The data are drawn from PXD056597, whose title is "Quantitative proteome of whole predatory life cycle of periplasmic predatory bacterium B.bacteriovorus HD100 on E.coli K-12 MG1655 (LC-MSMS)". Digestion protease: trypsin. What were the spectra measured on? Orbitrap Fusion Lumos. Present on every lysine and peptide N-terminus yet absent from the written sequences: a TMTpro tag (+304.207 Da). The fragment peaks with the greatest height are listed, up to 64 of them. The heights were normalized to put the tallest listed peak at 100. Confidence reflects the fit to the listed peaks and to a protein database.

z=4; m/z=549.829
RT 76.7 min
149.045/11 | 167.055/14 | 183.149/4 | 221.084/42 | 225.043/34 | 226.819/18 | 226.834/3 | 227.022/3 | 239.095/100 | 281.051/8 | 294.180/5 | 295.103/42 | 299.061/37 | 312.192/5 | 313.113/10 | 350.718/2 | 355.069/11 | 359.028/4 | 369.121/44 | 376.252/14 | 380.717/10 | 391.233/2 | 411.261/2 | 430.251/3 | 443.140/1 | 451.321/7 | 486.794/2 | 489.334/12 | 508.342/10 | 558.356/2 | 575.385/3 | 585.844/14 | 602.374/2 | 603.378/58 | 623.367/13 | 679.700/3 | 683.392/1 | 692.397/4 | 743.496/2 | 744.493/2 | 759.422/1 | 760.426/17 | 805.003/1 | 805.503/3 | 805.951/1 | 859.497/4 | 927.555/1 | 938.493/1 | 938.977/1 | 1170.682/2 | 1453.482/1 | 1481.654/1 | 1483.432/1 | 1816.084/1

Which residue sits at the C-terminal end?
Lysine, written K.

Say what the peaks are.
312.192 y3^2, 376.252 b1, 380.717 y4^2, 411.261 int(VPTL), 430.251 y5^2, 451.321 y1, 486.794 y6^2, 489.334 b2, 508.342 y2, 575.385 a3, 585.844 y8^2, 603.378 b3, 623.367 y3, 692.397 y11^2, 760.426 y4, 859.497 y5, 927.555 b7, 1170.682 y8

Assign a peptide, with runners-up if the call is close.
AINPLGGVPTLVHDGK
Confidence in the match: 99%

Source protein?
Maleylacetoacetate isomerase / glutathione S-transferase (maiA, Q6MR10), residues 56 to 71.

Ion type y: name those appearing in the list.
y1, y2, y3, y4, y5, y6, y8 and y11.

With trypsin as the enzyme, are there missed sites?
None present.

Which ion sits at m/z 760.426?
m/z 760.426 is y4: the last 4 residues (HDGK), charge 1+.